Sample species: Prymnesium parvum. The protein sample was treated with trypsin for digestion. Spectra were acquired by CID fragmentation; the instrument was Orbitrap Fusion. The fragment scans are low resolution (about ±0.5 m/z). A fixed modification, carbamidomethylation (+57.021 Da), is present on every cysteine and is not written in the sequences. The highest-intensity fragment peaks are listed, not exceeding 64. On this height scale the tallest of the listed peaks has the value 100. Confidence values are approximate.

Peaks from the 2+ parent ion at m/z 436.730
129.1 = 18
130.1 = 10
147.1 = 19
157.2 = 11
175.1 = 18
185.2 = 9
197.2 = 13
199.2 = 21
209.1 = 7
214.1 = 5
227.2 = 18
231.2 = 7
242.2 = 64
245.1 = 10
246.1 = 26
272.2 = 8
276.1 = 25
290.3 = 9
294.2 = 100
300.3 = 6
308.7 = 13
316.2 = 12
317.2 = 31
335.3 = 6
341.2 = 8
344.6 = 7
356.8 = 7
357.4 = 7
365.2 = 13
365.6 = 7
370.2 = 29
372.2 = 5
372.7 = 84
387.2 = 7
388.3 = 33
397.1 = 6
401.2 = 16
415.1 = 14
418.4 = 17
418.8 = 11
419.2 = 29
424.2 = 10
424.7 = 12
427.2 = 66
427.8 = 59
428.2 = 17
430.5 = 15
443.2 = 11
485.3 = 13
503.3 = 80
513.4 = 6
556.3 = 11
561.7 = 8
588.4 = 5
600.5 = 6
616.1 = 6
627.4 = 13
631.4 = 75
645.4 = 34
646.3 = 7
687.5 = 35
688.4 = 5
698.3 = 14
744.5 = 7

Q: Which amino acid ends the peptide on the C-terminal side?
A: That is arginine (R).

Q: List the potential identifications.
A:
- GALQDAAAR, 99%

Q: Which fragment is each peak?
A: 129.1 b2, 157.2 y1-H2O, 175.1 y1, 242.2 b3, 246.1 y2, 300.3 y3-NH3, 316.2 y6(2+), 317.2 y3, 370.2 b4, 372.7 y7(2+), 388.3 y4, 427.2 precursor-H2O(2+), 485.3 b5, 503.3 y5, 556.3 b6, 627.4 b7, 631.4 y6, 698.3 b8, 744.5 y7

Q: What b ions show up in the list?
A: b2, b3, b4, b5, b6, b7 and b8.